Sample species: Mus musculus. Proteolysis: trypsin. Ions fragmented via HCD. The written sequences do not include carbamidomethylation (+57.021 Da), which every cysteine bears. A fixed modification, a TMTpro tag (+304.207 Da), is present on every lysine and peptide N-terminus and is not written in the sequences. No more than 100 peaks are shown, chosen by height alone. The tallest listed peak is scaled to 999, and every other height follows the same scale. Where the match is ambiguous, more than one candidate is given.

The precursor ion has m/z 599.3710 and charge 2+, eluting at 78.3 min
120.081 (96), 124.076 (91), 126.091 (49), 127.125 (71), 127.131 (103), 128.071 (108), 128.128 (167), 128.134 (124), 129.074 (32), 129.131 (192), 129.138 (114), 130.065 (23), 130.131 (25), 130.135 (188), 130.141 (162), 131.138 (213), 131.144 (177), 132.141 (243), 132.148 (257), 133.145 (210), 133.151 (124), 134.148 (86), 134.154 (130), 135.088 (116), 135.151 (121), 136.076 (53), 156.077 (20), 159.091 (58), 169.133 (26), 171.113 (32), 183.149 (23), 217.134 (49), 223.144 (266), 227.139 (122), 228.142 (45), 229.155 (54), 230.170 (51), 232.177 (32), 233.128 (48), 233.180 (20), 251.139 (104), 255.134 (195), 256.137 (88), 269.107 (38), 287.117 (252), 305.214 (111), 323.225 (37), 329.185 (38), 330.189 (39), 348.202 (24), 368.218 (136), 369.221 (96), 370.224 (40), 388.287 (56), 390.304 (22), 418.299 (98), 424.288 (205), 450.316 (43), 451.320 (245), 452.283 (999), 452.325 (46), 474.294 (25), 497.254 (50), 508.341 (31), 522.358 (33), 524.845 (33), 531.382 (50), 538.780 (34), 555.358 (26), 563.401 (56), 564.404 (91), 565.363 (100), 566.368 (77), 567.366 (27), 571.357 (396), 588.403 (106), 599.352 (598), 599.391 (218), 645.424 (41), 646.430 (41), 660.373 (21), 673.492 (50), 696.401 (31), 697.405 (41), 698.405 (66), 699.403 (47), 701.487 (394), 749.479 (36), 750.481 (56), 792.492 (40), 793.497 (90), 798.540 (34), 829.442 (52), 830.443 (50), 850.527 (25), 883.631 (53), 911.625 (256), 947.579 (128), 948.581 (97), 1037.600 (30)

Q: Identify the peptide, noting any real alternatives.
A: LIGLPIHM
Estimated confidence: 0.99

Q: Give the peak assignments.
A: reporter 127.125; reporter 127.131; reporter 128.128; reporter 128.134; reporter 129.131; reporter 129.138; reporter 130.131; reporter 130.135; reporter 130.141; reporter 131.138; reporter 131.144; reporter 132.141; reporter 132.148; reporter 133.145; reporter 133.151; reporter 134.148; reporter 134.154; reporter 135.151; y2-H2O 269.107; y2 287.117; whole tag 305.214; a1 390.304; b1 418.299; y4 497.254; b7 2+ 524.845; b2 531.382; b3 588.403; a4 673.492; b4 701.487; b5 798.540; a6 883.631; b6 911.625